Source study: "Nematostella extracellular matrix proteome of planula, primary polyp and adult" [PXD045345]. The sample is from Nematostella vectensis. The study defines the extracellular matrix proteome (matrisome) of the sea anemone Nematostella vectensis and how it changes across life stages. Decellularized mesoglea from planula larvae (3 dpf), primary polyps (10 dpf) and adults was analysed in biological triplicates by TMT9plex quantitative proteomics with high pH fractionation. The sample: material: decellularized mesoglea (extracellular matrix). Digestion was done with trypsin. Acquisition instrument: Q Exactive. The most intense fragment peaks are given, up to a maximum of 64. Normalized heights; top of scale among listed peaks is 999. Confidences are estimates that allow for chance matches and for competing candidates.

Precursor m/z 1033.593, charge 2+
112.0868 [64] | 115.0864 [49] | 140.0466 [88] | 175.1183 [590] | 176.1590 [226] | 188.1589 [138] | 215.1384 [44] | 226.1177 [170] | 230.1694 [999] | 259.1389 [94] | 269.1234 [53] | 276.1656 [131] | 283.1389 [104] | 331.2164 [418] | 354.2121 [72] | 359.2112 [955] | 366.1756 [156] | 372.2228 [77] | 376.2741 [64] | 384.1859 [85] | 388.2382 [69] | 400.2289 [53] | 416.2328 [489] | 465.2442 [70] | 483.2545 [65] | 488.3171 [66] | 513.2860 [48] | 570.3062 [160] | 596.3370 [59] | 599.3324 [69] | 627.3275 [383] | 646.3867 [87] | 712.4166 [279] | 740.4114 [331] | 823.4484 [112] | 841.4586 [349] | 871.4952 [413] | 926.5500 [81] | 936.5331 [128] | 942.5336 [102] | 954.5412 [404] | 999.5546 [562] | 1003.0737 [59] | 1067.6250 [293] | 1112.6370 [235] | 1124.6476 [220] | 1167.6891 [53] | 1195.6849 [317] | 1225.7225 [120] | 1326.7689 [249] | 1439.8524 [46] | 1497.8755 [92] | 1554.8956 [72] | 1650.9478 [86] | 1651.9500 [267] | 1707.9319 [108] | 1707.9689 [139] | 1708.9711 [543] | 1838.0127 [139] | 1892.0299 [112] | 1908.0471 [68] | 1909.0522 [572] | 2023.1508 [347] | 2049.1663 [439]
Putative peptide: [TMT6plex]-EGPGGITLIGAPQGTVLTR (near certain)
PTMs: a TMT 6/10/11-plex tag on the N-terminus
Chemical formula: C88[13C]4H157N24[15N]O28
Theoretical neutral mass: 2065.1734 Da
Intensity explained: 72%
Bond coverage: 15 of 18
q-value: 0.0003
Precursor neutral mass: 2065.171 Da
Peak assignments: y1 = 175.1183; y2 = 276.1656; y4 = 488.3171; y6 = 646.3867; y8 = 871.4952; y9 = 942.5336; y10 = 999.5546; y11 = 1112.6370; y12 = 1225.7225; y13 = 1326.7689; y14 = 1439.8524; y17 = 1650.9478; y18 = 1707.9689; b1 = 359.2112; b2 = 416.2328; b3 = 513.2860; b4 = 570.3062; b5 = 627.3275; b6 = 740.4114; b7 = 841.4586; b8 = 954.5412; b9 = 1067.6250; b10 = 1124.6476; b11 = 1195.6849; y2-NH3 = 259.1389; y3-NH3 = 372.2228; b7-H2O = 823.4484; b8-H2O = 936.5331; a1 = 331.2164; a2 = 388.2382; a5 = 599.3324; a6 = 712.4166; a8 = 926.5500; a11 = 1167.6891; int(IT) = 215.1384; int(PQ) = 226.1177; int(GPGG) = 269.1234; int(PQG) = 283.1389; int(PQGT) = 384.1859; int(PQGTV) = 483.2545; int(PQGTVL) = 596.3370; R-NH3 immonium = 112.0868; tag ion = 230.1694